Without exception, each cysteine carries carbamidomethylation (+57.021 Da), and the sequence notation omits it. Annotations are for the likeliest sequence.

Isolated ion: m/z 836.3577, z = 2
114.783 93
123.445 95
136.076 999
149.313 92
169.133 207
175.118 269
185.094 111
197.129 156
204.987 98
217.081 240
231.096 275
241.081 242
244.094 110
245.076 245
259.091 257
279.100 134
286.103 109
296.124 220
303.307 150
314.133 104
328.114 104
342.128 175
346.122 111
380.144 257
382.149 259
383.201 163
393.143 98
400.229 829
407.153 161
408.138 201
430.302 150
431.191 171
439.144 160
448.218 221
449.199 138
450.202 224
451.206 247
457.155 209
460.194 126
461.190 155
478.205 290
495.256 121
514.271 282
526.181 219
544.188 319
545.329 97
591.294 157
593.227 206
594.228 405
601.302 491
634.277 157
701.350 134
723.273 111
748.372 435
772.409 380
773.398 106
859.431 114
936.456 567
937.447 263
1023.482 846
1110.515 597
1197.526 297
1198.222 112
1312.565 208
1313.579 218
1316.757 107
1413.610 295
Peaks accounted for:
175.118 → y1
400.229 → y3
514.271 → y4
601.302 → y5
748.372 → y6
936.456 → y8
1023.482 → y9
1110.515 → y10
1197.526 → y11
1312.565 → y12
1413.610 → y13
259.091 → b2
383.201 → y3-NH3
241.081 → b2-H2O
342.128 → b3-H2O
457.155 → b4-H2O
544.188 → b5-H2O
231.096 → a2
217.081 → internal-TD
328.114 → internal-ETD-H2O
346.122 → internal-ETD
1313.579 → y12 iso1
Putative peptide: EETDSSSTSFSNPQR (0.99)
Formula: C66H102N20O31 | Calculated mass: 1670.7020 Da | Mass error: -0.7 ppm | Backbone bonds with an ion: 11 of 14 | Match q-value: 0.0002 | Observed mass: 1670.701 Da

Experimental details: Cleaved with trypsin. Which fragmentation method? HCD.